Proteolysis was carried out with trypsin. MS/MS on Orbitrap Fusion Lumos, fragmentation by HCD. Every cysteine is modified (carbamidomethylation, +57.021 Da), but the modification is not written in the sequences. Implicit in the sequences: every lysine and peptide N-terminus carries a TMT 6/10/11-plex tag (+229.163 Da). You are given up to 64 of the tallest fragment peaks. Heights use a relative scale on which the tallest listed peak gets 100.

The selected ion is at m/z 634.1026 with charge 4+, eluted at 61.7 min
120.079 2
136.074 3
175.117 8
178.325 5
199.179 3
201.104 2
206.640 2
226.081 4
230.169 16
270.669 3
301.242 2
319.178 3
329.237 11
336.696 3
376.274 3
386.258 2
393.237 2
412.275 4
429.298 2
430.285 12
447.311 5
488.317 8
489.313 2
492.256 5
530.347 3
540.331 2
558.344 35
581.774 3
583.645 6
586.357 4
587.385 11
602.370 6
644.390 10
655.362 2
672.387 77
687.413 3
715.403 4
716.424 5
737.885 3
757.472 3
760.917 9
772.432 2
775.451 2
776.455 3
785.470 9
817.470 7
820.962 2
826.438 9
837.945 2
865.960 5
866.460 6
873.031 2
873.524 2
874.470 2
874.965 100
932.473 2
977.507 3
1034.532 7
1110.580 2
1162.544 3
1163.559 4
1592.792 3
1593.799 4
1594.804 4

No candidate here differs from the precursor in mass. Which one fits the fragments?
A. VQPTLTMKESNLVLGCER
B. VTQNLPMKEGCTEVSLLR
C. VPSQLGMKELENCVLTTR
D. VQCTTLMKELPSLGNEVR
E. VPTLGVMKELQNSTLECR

B, that is, VTQNLPMKEGCTEVSLLR.

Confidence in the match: high
Identified fragments:
175.117,y(1)
230.169,whole tag
301.242,a(1)
329.237,b(1)
412.275,b(2)-H2O
430.285,b(2)
488.317,y(4)
530.347,a(3)
540.331,b(3)-H2O
558.344,b(3)
583.645,y(13)+++
586.357,internal PMK
587.385,y(5)
644.390,a(4)
655.362,b(4)-NH3
672.387,b(4)
715.403,internal PMKE
716.424,y(6)
757.472,a(5)
760.917,y(11)++
785.470,b(5)
817.470,y(7)
826.438,y(12)++
865.960,y(13)-H2O++
866.460,y(13)-H2O++ isotope
874.965,y(13)++
977.507,y(8)
1034.532,y(9)
1163.559,y(10)